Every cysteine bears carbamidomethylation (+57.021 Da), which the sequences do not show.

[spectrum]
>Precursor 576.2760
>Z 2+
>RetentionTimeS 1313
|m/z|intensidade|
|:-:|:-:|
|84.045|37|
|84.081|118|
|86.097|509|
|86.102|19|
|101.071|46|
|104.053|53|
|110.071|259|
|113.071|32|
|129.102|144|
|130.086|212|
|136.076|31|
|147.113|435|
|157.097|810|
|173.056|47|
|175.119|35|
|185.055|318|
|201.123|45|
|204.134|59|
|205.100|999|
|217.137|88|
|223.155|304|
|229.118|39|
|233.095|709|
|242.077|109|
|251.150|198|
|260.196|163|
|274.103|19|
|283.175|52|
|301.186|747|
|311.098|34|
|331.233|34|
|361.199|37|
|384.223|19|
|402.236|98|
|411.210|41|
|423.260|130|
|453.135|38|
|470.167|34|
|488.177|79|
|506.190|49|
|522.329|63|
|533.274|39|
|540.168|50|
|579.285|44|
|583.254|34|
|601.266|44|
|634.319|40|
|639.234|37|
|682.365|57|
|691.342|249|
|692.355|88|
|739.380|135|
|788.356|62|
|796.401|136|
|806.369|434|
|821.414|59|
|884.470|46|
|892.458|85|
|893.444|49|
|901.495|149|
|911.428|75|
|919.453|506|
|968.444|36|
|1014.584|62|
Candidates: {"TMIDGTMTPGK": "very strong, 99%"}
PTMs: none; Precursor mass error: +1.1 ppm; Share of listed intensity explained: 58%; Bonds covered: 9 of 10; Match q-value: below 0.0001; Source protein: Uncharacterized protein (NEZAVI_LOCUS11862, A0A9P0HJN3); Position in protein: 125-135; Observed mass: 1150.537 Da
Marked peaks: imm. K-NH3 = 84.081; imm. L/I = 86.097; imm. M = 104.053; y1-H2O = 129.102; y1-NH3 = 130.086; y1 = 147.113; internal DG = 173.056; internal ID-CO = 201.123; y2 = 204.134; a2 = 205.100; internal ID = 229.118; b2 = 233.095; internal DGT = 274.103; y3-H2O = 283.175; y3 = 301.186; y4-H2O = 384.223; y4 = 402.236; y5 = 533.274; b6-H2O = 601.266; y6 = 634.319; y7 = 691.342; y8-H2O = 788.356; y8 = 806.369; y9 = 919.453

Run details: The sample under study is from Nezara viridula. Recorded for this sample: material: salivary glands; sex and stage: mature female; extract: soluble protein extract, trypsin digest. The digesting enzyme was trypsin. MS/MS acquired on Q Exactive Plus.